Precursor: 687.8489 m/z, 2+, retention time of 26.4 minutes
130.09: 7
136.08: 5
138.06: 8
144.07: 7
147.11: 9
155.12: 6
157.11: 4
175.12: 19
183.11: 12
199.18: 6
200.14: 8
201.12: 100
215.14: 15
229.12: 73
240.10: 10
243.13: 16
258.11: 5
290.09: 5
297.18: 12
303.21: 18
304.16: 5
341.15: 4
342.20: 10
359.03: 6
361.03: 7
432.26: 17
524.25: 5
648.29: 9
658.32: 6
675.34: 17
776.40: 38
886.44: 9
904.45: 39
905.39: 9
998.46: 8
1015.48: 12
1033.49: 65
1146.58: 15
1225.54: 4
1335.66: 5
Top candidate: N(+0.98)LIEQTNEERK, very strong
Formula: C56H95N17O23
Calculated monoisotopic mass: 1373.6787 Da
Precursor mass error: +3.3 ppm
Bond coverage: 8 of 10
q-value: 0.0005
Protein: Clusterin (CLU, Q29482)
Protein's organism: Equus caballus
Observed mass: 1373.683 Da
Order taken from the database: N1-L2, N7-E8
Peak annotations: 147.11 [y1] | 303.21 [y2] | 432.26 [y3] | 675.34 [y5] | 776.40 [y6] | 904.45 [y7] | 1033.49 [y8] | 1146.58 [y9] | 229.12 [b2] | 342.20 [b3] | 130.09 [y1-NH3] | 658.32 [y5-NH3] | 886.44 [y7-H2O] | 1015.48 [y8-H2O] | 201.12 [a2] | 215.14 [internal IE-CO] | 240.10 [internal EQ-H2O] | 243.13 [internal IE] | 258.11 [internal EQ]

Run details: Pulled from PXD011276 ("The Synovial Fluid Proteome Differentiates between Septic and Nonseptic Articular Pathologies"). Organism: Equus caballus. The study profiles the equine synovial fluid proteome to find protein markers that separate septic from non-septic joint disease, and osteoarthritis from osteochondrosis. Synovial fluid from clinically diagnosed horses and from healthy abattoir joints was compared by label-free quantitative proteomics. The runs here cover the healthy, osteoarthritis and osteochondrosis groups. Conditions of this sample: material: synovial fluid; health: healthy; collection: post mortem, abattoir; extract: ProteoMiner low-abundance protein enrichment, on-bead tryptic digest. The proteins underwent trypsin digestion. Analysis was carried out on Q Exactive.